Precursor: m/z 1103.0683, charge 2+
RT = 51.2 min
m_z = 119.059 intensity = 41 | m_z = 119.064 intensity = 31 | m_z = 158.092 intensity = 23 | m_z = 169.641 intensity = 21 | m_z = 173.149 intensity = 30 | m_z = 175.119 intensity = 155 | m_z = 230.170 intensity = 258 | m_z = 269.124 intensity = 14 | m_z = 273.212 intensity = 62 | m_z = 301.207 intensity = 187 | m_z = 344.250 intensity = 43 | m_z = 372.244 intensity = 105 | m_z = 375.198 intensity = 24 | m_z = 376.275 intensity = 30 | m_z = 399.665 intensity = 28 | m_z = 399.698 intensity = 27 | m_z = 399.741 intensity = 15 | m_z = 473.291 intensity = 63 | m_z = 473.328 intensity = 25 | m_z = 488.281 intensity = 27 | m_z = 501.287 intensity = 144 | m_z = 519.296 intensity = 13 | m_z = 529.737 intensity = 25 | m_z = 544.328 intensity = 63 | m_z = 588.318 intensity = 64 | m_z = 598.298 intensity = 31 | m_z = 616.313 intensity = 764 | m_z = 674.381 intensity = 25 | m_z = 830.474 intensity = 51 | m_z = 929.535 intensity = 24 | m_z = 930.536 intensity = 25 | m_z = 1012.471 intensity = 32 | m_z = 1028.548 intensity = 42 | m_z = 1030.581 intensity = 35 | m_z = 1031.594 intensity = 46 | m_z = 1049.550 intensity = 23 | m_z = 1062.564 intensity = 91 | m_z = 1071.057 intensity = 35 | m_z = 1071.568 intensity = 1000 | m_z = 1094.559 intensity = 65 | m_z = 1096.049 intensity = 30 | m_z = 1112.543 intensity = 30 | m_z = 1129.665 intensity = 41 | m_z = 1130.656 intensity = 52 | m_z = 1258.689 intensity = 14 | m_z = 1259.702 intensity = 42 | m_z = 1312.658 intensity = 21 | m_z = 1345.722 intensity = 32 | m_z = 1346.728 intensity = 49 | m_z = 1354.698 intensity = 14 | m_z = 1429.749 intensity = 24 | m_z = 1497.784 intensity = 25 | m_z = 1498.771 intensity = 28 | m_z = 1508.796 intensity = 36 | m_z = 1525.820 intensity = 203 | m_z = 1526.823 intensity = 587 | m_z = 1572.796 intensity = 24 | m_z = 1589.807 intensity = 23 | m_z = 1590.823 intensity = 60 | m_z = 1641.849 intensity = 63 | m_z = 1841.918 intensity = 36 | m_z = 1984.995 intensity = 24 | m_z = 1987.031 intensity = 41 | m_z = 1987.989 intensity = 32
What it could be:
  (+229.16)-AAEDPM(+15.99)SEVTVGVSVLAER 0.99
PTMs: a TMT 6/10/11-plex tag on the N-terminus and oxidation on M6
Elemental formula: C90[13C]4H158N23[15N]O34S
Precursor mass error: +1.0 ppm
Explained intensity: 49%
Cleavages seen: 14 of 18
Organism: Rattus norvegicus
Precursor neutral mass: 2204.122 Da
Order not fixed by the main ion series: P5-M6, G12-V13, S14-V15, A17-E18
Annotation: 616.313: b(4), 230.170: cleaved tag, 1525.820: y(15)-64, 301.207: b(1), 175.119: y(1), 501.287: b(3), 372.244: b(2), 1094.559: precursor-17^2, 588.318: a(4), 473.291: a(3), 273.212: a(1), 830.474: y(8), 1346.728: y(13) 13C, 344.250: a(2), 1129.665: y(11), 1030.581: y(10), 1012.471: b(8)-64, 1345.722: y(13), 598.298: b(4)-18, 488.281: y(4), 930.536: y(9) 13C, 674.381: y(6), 1572.796: y(15)-17, 375.198: y(3), 929.535: y(9), 1589.807: y(15), 158.092: y(1)-17, 1258.689: y(12)

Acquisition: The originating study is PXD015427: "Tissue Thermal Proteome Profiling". The specimen is from Rattus norvegicus. The peptides result from digestion with trypsin. How were the spectra acquired? On Q Exactive, using HCD.